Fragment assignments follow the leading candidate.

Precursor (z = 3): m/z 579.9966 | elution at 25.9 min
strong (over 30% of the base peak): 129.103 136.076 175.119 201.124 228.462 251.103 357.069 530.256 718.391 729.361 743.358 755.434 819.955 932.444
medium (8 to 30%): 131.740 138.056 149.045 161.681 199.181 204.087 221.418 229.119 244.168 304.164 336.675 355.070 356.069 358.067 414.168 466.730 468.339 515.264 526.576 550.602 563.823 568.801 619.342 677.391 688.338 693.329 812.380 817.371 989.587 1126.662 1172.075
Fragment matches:
| m/z | ion |
|---|---|
| 989.587 | y9 |
| 1126.662 | y10 |
| 563.823 | y10^2+ |
| 677.391 | y12^2+ |
| 755.434 | y14^2+ |
| 819.955 | y15^2+ |
| 229.119 | b2 |
| 718.391 | b14^2+ |
| 129.103 | y1-H2O |
| 619.342 | y11-NH3^2+ |
| 201.124 | a2 |
Sequence: VEGVVQHGSKPGLFRK 0.90
Calculated monoisotopic mass: 1736.9686 Da | Intensity explained: 28% | Cleavages seen: 6 of 15 | Protein: Integrator complex subunit 7 (INTS7, Q9NVH2) | Residues: 831-846 | Organism: Homo sapiens | Order not fixed by the main ion series: G3-V4, V5-Q6, G8-F14, R15-K16

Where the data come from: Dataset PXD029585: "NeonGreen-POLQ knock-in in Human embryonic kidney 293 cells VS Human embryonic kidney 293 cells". This one is from Homo sapiens. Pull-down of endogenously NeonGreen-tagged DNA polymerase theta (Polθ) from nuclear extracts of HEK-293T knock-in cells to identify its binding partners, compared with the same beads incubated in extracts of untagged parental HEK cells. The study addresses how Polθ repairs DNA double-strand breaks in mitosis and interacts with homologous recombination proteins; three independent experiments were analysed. Experimental condition: strain: HEK-293T; material: nuclear extract; extract: mNeonGreen-Trap immunoprecipitation. Digestion: trypsin. Acquisition: HCD on Orbitrap Exploris 480.